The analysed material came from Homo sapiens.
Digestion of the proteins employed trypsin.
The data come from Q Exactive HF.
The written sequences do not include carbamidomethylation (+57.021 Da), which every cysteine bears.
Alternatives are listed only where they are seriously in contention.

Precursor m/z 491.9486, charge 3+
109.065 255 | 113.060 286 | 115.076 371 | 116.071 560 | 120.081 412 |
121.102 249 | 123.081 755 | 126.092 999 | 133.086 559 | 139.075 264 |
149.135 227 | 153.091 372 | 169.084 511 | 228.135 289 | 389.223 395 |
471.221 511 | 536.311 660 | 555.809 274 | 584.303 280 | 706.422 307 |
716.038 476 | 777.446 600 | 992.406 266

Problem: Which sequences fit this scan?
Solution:
#1 LNNELLAK(ac)FLEK [0.95]

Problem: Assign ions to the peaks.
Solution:
immonium F	120.081
immonium K(ac)-NH3	126.092
b2	228.135
y6++	389.223
b4	471.221
y4	536.311
b5	584.303
y5	706.422
y6	777.446